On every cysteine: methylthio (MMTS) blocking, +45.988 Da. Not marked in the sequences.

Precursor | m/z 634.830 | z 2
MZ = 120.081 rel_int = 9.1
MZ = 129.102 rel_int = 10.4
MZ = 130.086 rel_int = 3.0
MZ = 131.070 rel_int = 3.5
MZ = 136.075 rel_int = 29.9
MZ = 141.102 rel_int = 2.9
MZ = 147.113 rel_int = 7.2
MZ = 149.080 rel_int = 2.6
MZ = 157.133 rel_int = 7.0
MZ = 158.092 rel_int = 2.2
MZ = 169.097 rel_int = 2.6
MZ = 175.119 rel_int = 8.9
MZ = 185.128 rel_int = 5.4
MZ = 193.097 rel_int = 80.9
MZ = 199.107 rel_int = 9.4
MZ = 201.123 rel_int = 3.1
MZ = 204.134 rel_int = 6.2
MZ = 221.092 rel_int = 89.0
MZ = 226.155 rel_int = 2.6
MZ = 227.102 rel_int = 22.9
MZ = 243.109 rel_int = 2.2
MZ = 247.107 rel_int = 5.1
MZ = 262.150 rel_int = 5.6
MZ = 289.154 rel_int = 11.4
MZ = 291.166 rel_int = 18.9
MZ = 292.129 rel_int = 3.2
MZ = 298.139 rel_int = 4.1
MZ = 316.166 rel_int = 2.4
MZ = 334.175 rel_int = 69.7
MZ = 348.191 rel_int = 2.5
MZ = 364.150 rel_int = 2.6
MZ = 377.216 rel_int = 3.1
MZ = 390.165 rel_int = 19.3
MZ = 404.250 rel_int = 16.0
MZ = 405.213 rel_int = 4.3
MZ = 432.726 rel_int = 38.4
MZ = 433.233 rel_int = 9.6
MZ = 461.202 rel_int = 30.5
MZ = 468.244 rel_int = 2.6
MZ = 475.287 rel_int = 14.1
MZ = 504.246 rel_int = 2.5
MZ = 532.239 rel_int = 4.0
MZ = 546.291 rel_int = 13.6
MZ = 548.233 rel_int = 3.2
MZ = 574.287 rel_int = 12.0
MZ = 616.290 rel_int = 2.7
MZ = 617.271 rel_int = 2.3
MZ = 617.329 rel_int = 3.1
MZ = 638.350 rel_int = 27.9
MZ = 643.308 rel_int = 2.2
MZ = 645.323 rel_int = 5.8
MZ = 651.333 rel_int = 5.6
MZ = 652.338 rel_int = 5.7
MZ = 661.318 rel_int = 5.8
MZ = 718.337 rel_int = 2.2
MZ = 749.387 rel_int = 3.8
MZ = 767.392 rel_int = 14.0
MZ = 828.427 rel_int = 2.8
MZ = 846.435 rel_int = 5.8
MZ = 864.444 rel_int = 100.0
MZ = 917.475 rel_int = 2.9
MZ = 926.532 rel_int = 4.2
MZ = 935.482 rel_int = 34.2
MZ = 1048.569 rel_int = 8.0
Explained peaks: y1+ = 147.11; y2+ = 204.13; y3+ = 291.17; y4+ = 404.25; y5+ = 475.29; y6+ = 638.35; y7+ = 767.39; y8+ = 864.44; y8++ = 432.73; y9+ = 935.48; y9++ = 468.24; y10+ = 1048.57; b2+ = 221.09; b3+ = 334.18; b4+ = 405.21; y1-H2O+ = 129.10; y1-NH3+ = 130.09; y7-H2O+ = 749.39; y8-H2O+ = 846.44; y9-H2O+ = 917.48; b3-H2O+ = 316.17; a2+ = 193.10; a4+ = 377.22; int AP-CO = 141.10; int LA-CO = 157.13; int AP = 169.10; int LA = 185.13; int PE-CO = 199.11; int LS = 201.12; int PE = 227.10; int APE = 298.14; int YLA = 348.19; int EYA = 364.15; int PEY = 390.17; int APEY = 461.20; int PEYAL = 574.29; int PEYALS = 661.32; imm Y = 136.08
Proposed sequence: GYLAPEYALSGK 0.99
Mods: none; Calculated monoisotopic mass: 1267.6449 Da; Bonds covered: 10 of 11; Organism: Marchantia polymorpha; Neutral mass: 1267.645 Da; Specificity: one end was not made by the enzyme; Residues the ladder does not order: G1-Y2

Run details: Sample origin: Marchantia polymorpha. Proteolysis: trypsin. The measurements used Orbitrap Exploris 480 as the mass spectrometer and HCD for fragmentation.